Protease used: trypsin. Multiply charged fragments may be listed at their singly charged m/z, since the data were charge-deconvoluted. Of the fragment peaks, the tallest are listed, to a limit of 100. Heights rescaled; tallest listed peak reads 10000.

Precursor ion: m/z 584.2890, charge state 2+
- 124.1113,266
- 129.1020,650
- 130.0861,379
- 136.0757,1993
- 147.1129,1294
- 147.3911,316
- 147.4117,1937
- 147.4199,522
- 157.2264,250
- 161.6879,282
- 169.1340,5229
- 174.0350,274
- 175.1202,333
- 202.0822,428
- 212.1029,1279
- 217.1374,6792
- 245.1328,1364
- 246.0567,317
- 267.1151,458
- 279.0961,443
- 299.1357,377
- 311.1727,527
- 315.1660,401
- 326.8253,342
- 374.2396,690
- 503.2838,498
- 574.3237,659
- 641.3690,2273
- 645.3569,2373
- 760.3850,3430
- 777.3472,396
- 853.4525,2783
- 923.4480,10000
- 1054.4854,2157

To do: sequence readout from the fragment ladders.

The neutral mass calculated from the precursor m/z 584.2890 and charge 2+ is 1166.563 Da.

y series from the C-terminal end, starting value H2O + H+ (19.018):
y1 147.1129: +128.0951 = K
y3 374.2396: +227.1267 = a mass that would fit A + R, or L/I + N, or Q + V
y4 503.2838: +129.0442 = E
y5 574.3237: +71.0399 = A
y6 645.3569: +71.0332 = A
y7 760.3850: +115.0281 = D
y8 923.4480: +163.0630 = Y
y9 1054.4854: +131.0374 = M
Subtracting the last y ion from MH+: 113.09 = L/I

The steps fix LMYDAAE[227.1267]K, where a mass stands for residues that they leave open. Each L may be isoleucine.

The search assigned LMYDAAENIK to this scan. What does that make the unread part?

Gap 227.1267 -> NI (227.127)
The whole peptide comes to 1166.564 Da, against 1166.563 measured.

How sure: 0.99
Peak annotations: y1-18 at 129.1020; y1-17 at 130.0861; Y immonium at 136.0757; y1 at 147.1129; a2 at 217.1374; b2 at 245.1328; int. YD at 279.0961; y3 at 374.2396; y4 at 503.2838; y5 at 574.3237; y6 at 645.3569; y7 at 760.3850; y8 at 923.4480; y9 at 1054.4854